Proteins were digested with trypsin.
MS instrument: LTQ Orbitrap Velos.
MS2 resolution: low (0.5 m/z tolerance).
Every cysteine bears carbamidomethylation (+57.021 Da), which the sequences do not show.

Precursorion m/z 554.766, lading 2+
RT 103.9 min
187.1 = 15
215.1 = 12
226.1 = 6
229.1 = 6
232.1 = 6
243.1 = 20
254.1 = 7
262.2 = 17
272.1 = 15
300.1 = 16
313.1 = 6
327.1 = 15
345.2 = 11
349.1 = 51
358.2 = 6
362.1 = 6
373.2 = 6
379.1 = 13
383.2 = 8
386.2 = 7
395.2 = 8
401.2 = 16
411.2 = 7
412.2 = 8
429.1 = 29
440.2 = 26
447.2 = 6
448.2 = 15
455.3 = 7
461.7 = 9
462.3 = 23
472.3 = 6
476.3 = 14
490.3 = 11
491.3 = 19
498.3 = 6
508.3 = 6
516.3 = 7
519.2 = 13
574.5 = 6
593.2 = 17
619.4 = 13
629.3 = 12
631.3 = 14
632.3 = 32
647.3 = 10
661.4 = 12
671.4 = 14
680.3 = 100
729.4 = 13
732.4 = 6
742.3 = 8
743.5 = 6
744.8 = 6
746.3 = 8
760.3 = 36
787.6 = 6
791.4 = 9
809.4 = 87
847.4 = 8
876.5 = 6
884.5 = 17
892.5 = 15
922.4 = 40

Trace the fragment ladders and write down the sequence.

For precursor m/z 554.766 and charge 2+: neutral mass 1107.517 Da.

Reading the y ions from the C-terminus, with water plus a proton (19.018) as the start:
y2 262.2: +243.2 = maybe D + K/Q, or E + N, or G + W, or R + S; order not shown
y3 349.1: +86.9 = S
y4 462.3: +113.2 = L/I
y5 593.2: +130.9 = M
y6 680.3: +87.1 = S
y7 809.4: +129.1 = E
y8 922.4: +113.0 = L/I
Step from the last y ion to MH+: 186.1 = maybe W, or A + D, or E + G, or S + V; order not shown

Beginning at a proton (1.007), read the b ions from the N-terminus:
b? 187.1: +186.1 = maybe W, or A + D, or E + G, or S + V; order not shown
b? 300.1: +113.0 = L/I
b? 429.1: +129.0 = E
b? 516.3: +87.2 = S
b? 647.3: +131.0 = M
b? 760.3: +113.0 = L/I
b? 847.4: +87.1 = S
Delta (MH+ - H2O - last b): 243.1 = maybe D + K/Q, or E + N, or G + W, or R + S; order not shown

So far the sequence reads (186.1 Da)LESMLS(243.2 Da), with masses in place of the unread parts. L = Leu or Ile.

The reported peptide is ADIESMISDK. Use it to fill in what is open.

AD weighs 186.064, for the gap of 186.1.
DK weighs 243.122, for the gap of 243.2.
The peptide's calculated mass is 1107.512 Da.

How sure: secure, 99%
Fragment annotation: 680.3 y_6+, 809.4 y_7+, 349.1 y_3+, 922.4 y_8+, 760.3 b_7+, 429.1 b_4+, 462.3 y_4+, 262.2 y_2+, 593.2 y_5+, 300.1 b_3+, 401.2 a_4+, 187.1 b_2+, 272.1 a_3+, 519.2 y_9++, 629.3 b_6-H2O+, 647.3 b_6+, 461.7 y_8++, 847.4 b_8+, 742.3 b_7-H2O+, 516.3 b_5+, 411.2 b_4-H2O+, 498.3 b_5-H2O+